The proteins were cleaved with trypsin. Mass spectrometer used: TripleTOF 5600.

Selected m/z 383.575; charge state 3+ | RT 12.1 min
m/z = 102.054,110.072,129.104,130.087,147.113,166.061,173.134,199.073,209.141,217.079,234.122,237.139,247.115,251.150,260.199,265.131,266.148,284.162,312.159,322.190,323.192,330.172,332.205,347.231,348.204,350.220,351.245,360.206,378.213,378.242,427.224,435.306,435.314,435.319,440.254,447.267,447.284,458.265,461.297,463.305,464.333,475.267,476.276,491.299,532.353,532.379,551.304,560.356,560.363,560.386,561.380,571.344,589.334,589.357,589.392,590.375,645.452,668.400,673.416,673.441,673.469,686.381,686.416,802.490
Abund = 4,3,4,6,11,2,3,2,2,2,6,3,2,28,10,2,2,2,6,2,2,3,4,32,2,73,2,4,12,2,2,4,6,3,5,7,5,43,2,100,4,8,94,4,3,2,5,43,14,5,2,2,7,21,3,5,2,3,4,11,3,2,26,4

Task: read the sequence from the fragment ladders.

Neutral mass 1147.703 Da (precursor m/z 383.575, 3+).

Start at 19.018 (water plus a proton) and follow the y series from the C-terminus:
y1 147.113: +128.095 = K
y2 260.199: +113.086 = L/I
y3 347.231: +87.032 = S
y4 476.276: +129.045 = E
y5 589.357: +113.081 = L/I
y6 686.416: +97.059 = P
Gap from the last y ion to MH+: 462.29 = an unread stretch

b series | from N-terminus | start H+ (1.007):
b2 251.150: +250.143 = a mass that would fit H + L/I
b3 350.220: +99.070 = V
b4 463.305: +113.085 = L/I
b5 560.356: +97.051 = P
b6 673.441: +113.085 = L/I
b7 802.490: +129.049 = E
How far from the last b ion to MH+ minus water? 328.21 = an unread stretch

Together the steps give [250.143 Da]VLPLESLK, with each open stretch written as its mass. L stands for leucine or isoleucine, which have the same mass.

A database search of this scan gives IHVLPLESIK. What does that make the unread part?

The gap of 250.143 is IH, calculated 250.143.
Whole peptide: calculated 1147.696 Da, measured 1147.703.

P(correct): 99%
Peak annotations:
463.305 b(4)
476.276 y(4)
350.220 b(3)
560.356 b(5)
458.265 y(4)-H2O
347.231 y(3)
251.150 b(2)
686.416 y(6)
589.357 y(5)
673.441 b(6)
147.113 y(1)
260.199 y(2)
130.087 y(1)-NH3
802.490 b(7)
332.205 b(3)-H2O
129.104 y(1)-H2O
102.054 immonium E
110.072 immonium H
668.400 y(6)-H2O
571.344 y(5)-H2O